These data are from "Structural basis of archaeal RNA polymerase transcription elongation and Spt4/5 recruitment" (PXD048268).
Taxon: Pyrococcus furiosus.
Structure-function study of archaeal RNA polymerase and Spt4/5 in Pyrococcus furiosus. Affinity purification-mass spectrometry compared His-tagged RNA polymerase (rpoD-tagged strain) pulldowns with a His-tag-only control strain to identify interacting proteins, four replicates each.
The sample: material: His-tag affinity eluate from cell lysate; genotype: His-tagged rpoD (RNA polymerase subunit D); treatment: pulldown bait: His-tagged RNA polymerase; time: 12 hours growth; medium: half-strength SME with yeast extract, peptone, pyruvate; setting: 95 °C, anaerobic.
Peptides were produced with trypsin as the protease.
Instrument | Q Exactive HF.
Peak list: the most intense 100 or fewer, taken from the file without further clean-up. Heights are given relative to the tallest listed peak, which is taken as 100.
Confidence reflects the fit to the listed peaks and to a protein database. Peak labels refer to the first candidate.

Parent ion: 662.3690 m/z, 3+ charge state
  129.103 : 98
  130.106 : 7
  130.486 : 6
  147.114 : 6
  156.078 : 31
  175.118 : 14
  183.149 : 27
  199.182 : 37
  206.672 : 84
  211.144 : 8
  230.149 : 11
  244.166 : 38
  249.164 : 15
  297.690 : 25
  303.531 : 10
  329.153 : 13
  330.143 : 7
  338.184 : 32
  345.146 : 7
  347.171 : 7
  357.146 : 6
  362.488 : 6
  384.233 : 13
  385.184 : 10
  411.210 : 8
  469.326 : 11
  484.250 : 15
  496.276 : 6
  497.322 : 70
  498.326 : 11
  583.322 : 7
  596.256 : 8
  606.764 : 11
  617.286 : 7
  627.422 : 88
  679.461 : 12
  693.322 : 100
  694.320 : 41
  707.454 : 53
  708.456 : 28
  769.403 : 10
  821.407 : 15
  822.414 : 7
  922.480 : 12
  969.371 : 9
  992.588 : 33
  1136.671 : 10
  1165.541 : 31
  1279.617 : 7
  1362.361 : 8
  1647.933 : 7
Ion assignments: 693.322 y5, 497.322 b4, 707.454 b6, 694.320 y5 13C, 992.588 b9, 338.184 y2, 1165.541 y10, 708.456 b6 13C, 183.149 int(IP-CO), 297.690 b5 2+, 249.164 b4 2+, 821.407 y6, 175.118 y1, 384.233 b3, 679.461 a6, 922.480 y7, 498.326 b4 13C, 469.326 a4, 230.149 int(TK), 596.256 y4, 211.144 int(IP), 411.210 y6 2+, 822.414 y6 13C, 1647.933 b15, 496.276 int(PILGD)
Proposed sequence: RNIIPILGDATKPEEYR (99%)
PTMs: none
Backbone bonds with an ion: 12 of 16
Protein match: Fibrillarin-like rRNA/tRNA 2'-O-methyltransferase (flpA, Q8U4M2)
Taxon: Pyrococcus furiosus
Residues whose order the peaks leave open: R1-I3, G8-D9